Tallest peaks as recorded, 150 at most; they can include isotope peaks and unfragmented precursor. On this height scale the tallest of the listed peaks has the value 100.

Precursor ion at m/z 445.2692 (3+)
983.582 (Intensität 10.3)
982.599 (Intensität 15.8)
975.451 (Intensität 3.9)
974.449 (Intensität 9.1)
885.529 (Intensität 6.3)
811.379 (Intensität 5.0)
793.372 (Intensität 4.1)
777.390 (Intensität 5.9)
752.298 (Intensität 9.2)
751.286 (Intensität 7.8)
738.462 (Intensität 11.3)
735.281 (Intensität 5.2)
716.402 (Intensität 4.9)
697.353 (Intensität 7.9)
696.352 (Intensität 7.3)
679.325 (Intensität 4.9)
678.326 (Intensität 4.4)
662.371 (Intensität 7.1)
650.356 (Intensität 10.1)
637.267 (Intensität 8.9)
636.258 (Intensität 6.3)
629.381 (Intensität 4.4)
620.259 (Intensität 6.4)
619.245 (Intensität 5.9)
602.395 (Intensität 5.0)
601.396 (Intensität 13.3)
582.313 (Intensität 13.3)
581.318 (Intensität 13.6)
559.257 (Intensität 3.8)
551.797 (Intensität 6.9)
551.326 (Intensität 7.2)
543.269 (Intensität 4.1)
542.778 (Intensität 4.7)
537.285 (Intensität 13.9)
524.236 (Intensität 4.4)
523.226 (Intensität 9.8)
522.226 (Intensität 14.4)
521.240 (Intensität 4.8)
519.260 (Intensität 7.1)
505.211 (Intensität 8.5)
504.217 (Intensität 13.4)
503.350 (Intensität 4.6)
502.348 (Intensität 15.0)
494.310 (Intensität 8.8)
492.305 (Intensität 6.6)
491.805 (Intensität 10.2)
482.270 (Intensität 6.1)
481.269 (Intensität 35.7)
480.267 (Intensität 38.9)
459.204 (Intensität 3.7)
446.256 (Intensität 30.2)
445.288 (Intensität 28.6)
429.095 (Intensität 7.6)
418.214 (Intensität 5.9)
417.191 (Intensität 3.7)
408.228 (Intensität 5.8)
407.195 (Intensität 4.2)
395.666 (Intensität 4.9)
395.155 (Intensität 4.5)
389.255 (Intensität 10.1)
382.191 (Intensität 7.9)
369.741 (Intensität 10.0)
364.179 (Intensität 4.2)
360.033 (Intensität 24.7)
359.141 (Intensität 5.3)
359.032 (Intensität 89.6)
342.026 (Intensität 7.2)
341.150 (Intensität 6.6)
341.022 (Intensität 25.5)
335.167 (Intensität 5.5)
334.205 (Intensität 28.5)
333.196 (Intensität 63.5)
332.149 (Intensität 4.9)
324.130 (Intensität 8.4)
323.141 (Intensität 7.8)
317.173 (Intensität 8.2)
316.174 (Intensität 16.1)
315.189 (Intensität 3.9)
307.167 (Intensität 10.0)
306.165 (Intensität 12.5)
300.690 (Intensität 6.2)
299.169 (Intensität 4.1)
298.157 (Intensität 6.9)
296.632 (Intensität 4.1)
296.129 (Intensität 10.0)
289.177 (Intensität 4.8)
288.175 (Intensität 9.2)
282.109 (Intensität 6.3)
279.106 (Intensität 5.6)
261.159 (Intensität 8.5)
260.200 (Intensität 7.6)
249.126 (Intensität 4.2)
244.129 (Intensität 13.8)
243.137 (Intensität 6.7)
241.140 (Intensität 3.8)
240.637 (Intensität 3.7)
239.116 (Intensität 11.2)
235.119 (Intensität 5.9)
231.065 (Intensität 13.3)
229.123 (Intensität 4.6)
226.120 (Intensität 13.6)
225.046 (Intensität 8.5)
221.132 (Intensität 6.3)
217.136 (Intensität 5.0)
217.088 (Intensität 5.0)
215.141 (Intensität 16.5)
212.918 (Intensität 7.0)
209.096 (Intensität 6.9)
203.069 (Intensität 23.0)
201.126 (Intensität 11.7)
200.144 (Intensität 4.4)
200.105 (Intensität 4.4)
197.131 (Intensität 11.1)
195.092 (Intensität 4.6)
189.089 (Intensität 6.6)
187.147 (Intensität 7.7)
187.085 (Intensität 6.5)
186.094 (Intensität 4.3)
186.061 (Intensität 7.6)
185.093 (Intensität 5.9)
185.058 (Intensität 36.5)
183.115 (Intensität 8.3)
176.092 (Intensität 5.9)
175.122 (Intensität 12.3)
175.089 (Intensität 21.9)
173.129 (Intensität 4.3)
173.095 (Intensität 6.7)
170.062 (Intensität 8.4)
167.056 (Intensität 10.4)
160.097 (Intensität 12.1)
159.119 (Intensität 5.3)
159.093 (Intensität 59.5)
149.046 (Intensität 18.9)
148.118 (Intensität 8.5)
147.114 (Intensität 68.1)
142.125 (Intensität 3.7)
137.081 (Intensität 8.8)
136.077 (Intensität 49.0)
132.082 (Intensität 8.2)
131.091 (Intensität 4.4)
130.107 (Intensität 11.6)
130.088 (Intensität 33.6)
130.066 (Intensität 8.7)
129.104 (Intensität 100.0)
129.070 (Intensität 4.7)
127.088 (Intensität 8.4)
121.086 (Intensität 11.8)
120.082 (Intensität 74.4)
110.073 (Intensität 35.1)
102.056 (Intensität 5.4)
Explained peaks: 175.122 [y(1)+]; 389.255 [y(3)+]; 502.348 [y(4)+]; 601.396 [y(5)+]; 738.462 [y(6)+]; 369.741 [y(6)++]; 885.529 [y(7)+]; 982.599 [y(8)+]; 491.805 [y(8)++]; 215.141 [b(2)+]; 551.326 [y(9)-H2O++]; 197.131 [b(2)-H2O+]; 187.147 [a(2)+]; 110.073 [Imm-H]; 120.082 [Imm-F]; 121.086 [Imm-F isotope]; 492.305 [y(8)++ isotope]; 503.350 [y(4)+ isotope]; 602.395 [y(5)+ isotope]
Best hit: ITHPFHVITLR (prob. 0.75)

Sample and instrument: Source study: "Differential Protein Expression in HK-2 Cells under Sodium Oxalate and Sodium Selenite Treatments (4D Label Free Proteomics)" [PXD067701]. Sample source (organism): Homo sapiens. The sample: strain: HK-2; material: cells. The proteins underwent trypsin digestion. MS/MS on Q Exactive, fragmentation by HCD.